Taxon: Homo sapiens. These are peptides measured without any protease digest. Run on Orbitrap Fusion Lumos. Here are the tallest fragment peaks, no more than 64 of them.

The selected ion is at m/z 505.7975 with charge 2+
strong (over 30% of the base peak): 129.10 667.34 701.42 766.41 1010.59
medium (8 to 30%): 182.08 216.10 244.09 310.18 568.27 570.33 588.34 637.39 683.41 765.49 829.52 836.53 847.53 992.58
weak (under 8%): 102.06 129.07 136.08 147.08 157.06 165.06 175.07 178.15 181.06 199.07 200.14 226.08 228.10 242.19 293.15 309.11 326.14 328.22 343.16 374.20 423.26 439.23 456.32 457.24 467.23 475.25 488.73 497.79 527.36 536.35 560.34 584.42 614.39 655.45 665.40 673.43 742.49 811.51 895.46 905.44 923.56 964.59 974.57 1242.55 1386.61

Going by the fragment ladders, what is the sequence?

Precursor (2+) at m/z 505.7975: neutral mass 1009.580 Da.

From a start of water plus a proton (19.018), the y ions read from the C-terminal end:
y1 182.08: +163.06 = Y
y2 310.18: +128.10 = K
y3 423.26: +113.08 = L/I
y4 536.35: +113.09 = L/I
y5 637.39: +101.04 = T
y6 765.49: +128.10 = K
y7 836.53: +71.04 = A
y8 923.56: +87.03 = S
Between the last y ion and the whole peptide (MH+): 87.03 = S

b ions in order from the N-terminus, measured from a proton (1.007):
b2 175.07: +174.06 = a gap, perhaps A + C, or S + S
b4 374.20: +199.13 = a gap, perhaps A + K
b5 475.25: +101.05 = T
b6 588.34: +113.09 = L/I
b7 701.42: +113.08 = L/I
b8 829.52: +128.10 = K
Interval from the last b ion to the full peptide (MH+ less H2O): 163.06 = Y

This spectrum was matched to SSAKTILKY, which has a computed mass of 1009.581 Da. The ladders do not distinguish L from I.

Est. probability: 0.99
Fragment annotation: 1010.59 [p], 701.42 [b7], 588.34 [b6], 836.53 [y7], 310.18 [y2], 683.41 [b7-H2O], 182.08 [y1], 570.33 [b6-H2O], 829.52 [b8], 765.49 [y6], 637.39 [y5], 923.56 [y8], 673.43 [a7], 475.25 [b5], 136.08 [Imm-Y], 175.07 [b2], 456.32 [internal KTIL], 147.08 [a2], 228.10 [b3-H2O], 374.20 [b4], 157.06 [b2-H2O], 457.24 [b5-H2O], 328.22 [internal TIL], 423.26 [y3], 811.51 [b8-H2O], 293.15 [y2-NH3], 560.34 [a6], 536.35 [y4]
Probably mixed in: NEVVTREY, charge 2, m/z 505.25; its peaks: 244.09 [b2], 343.16 [b3], 467.23 [y3], 568.27 [y4], 667.34 [y5], 766.41 [y6], 895.46 [y7]